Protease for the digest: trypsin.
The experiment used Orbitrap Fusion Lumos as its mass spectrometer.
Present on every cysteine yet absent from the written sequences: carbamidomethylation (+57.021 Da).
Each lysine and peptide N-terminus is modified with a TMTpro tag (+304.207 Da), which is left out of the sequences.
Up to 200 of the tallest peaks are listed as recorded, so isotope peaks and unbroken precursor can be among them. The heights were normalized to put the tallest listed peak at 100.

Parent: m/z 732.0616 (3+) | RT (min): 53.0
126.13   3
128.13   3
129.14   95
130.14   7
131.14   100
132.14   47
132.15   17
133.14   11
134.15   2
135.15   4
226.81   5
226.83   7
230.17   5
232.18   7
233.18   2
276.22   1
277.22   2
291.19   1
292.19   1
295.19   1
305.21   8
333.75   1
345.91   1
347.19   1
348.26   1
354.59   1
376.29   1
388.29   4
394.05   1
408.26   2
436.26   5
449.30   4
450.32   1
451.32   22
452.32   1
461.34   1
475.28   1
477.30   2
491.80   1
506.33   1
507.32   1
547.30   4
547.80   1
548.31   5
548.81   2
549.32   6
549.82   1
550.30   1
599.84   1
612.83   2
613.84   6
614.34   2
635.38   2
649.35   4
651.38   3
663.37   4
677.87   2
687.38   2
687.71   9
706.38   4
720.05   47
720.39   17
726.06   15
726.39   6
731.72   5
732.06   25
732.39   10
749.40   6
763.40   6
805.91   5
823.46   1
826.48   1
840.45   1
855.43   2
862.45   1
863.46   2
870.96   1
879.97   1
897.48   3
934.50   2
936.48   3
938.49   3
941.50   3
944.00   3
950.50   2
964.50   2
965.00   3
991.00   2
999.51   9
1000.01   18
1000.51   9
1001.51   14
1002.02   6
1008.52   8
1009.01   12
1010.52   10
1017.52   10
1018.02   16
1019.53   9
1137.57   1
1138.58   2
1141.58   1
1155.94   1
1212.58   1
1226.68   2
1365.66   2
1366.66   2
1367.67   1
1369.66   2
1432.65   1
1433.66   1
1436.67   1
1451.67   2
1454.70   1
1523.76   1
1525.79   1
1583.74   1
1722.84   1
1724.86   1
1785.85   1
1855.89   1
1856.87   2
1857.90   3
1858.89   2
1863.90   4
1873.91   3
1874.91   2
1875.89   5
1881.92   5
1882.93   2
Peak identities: 126.13: reporter; 128.13: reporter; 129.14: reporter; 130.14: reporter; 131.14: reporter; 132.14: reporter; 132.15: reporter; 133.14: reporter; 134.15: reporter; 135.15: reporter; 305.21: cleaved tag; 408.26: a1; 436.26: b1; 451.32: y1; 452.32: y1 13C; 491.80: b3^2; 549.32: b4^2; 549.82: b4^2 13C; 550.30: b2; 613.84: b5^2; 614.34: b5^2 13C; 649.35: b6^2; 651.38: y2-H2O; 677.87: b7^2; 706.38: b8^2; 726.06: p-H2O^3; 726.39: p-H2O^3 13C; 732.06: p^3; 732.39: p^3 13C; 763.40: b9^2; 840.45: y4; 870.96: y10-H2O^2; 879.97: y10^2; 897.48: y5; 1212.58: y8; 1226.68: b5; 1525.79: b9
Match: MNKDEAGGNW[Dioxidation]K [strong, 90%]
Modified residues: dioxidation on W10
Calculated mass: 2193.1670 Da
Error: -1.8 ppm
Explained intensity: 54%
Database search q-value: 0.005
Residues whose order the peaks leave open: none